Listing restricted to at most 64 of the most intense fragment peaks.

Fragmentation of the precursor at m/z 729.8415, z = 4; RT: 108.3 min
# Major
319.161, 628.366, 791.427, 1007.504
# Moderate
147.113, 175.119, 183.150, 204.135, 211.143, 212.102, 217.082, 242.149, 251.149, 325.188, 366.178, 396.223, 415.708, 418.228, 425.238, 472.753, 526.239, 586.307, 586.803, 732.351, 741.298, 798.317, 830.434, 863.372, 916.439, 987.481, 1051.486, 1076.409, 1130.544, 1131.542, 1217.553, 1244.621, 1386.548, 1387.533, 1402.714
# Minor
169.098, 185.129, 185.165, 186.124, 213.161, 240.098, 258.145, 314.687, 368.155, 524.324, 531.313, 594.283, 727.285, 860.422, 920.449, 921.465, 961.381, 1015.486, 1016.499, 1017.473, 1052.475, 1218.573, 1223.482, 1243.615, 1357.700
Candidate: GTH[+57.0215]MENAYDFYKPNLASEYPLVDGK (0.40); or [+57.0215]-GTHMENAYDFYKPNLASEYPLVDGK (0.25)
Matched peaks under the best match: 147.113 -> y1+, 183.150 -> int(PL-CO), 185.129 -> int(LA), 185.165 -> int(LV-CO), 186.124 -> y2-H2O+, 204.135 -> y2+, 211.143 -> int(PL), 212.102 -> int(PN), 213.161 -> int(LV), 217.082 -> int(SE), 314.687 -> y6++, 319.161 -> y3+, 325.188 -> int(PNL), 396.223 -> y7++, 418.228 -> y4+, 425.238 -> int(PLVD), 531.313 -> y5+, 628.366 -> y6+, 727.285 -> b6+, 791.427 -> y7+, 798.317 -> b7+, 863.372 -> b14++, 961.381 -> b8+, 1007.504 -> y9+, 1076.409 -> b9+, 1223.482 -> b10+, 1386.548 -> b11+, 1402.714 -> y13+

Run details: The sample was taken from Rattus norvegicus. Liver homogenized in sodium deoxycholate buffer, reduced/alkylated (TCEP, chloroacetamide), trypsin digested, SDB-RPS StageTip cleanup; nanoLC C18 120 min gradient, Q Exactive HF-X DDA top20 HCD positive mode; MaxQuant LFQ. Experimental condition: strain: Sprague-Dawley; material: liver; treatment: none (standard diet alone); dose: 0 mg/kg body weight; medium: standard diet; time: 12 weeks. The peptides come from proteins digested with trypsin. Fragmentation was done with HCD.